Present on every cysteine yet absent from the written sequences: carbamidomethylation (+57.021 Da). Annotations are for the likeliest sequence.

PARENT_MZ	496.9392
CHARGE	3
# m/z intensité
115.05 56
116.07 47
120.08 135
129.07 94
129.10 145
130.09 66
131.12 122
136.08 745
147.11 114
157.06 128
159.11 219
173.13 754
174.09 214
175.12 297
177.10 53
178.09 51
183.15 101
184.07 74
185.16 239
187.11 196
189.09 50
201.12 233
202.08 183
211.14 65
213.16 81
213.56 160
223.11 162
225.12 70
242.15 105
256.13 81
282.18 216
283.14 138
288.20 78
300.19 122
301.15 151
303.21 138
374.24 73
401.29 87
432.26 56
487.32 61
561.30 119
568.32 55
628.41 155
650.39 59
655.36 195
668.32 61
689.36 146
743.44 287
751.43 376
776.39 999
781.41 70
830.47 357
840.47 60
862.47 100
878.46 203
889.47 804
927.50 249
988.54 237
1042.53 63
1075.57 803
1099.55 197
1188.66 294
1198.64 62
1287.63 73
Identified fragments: a2 at 174.09; y1 at 175.12; b2-H2O at 184.07; b2 at 202.08; internal SVI-H2O at 282.18; b3-H2O at 283.14; internal SVI at 300.19; b3 at 301.15; y2 at 303.21; y3 at 432.26; y4 at 561.30; y5 at 689.36; y6 at 776.39; y7 at 889.47; y8 at 988.54; y9 at 1075.57; y10 at 1188.66
Likeliest peptide: NSVISVISQEEKR
Chance of being right: 99%
Mods: none; Calculated mass: 1487.7944 Da; Error: +0.9 ppm; Protein match: Small ribosomal subunit protein uS15c (rps15, Q3C1P7); Protein positions: 4-16; Precursor neutral mass: 1487.796 Da

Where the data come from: Sample origin: Nicotiana benthamiana. Experimental condition: material: leaf; extract: streptavidin-enriched biotinylated proteins; treatment: biotin labelling; method: Q Exactive HF, top7; pooled peak list. Cleaved with trypsin. Note that fragments of known charge are reported as if singly charged.